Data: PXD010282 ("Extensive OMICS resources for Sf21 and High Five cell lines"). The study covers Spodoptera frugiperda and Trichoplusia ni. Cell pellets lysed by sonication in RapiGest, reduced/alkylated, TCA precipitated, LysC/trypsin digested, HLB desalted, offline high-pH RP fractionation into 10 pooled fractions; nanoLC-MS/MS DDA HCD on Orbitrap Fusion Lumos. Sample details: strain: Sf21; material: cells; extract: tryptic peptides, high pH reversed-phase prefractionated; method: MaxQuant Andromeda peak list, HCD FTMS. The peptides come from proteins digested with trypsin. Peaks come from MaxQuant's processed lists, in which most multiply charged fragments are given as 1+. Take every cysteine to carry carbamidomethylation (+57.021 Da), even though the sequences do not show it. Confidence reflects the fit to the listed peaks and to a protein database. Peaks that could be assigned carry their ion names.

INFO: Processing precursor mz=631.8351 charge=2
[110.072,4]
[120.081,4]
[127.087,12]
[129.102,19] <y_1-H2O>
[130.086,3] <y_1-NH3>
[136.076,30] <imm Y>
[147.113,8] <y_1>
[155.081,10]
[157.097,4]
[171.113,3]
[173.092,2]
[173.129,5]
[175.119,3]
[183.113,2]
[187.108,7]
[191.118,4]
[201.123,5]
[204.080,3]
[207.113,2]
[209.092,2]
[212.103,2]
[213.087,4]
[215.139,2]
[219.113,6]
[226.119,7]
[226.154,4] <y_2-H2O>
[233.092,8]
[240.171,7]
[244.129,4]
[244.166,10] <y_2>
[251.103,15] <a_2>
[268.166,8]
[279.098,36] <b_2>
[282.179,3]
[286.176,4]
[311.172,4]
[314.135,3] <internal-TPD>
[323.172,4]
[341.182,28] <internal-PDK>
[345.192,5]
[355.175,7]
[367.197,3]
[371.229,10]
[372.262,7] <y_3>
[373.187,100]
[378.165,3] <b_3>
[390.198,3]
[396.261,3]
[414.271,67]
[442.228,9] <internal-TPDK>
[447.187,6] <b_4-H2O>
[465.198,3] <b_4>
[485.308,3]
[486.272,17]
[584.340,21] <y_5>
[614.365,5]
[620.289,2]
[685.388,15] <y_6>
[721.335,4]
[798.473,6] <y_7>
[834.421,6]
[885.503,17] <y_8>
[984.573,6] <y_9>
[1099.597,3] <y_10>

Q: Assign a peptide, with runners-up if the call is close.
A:
#1 YDVSITPDKPK - high, 99%

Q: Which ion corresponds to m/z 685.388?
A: The peak at m/z 685.388 belongs to y_6, i.e. the last 6 residues (TPDKPK), charge 1+.

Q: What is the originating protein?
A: Protein argonaute-2 isoform X1 (LOC118265413, A0A9R0F667, Spodoptera frugiperda), residues 331 to 341; it is shared, with other genes numbering 3.

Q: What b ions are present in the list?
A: b2, b3 and b4.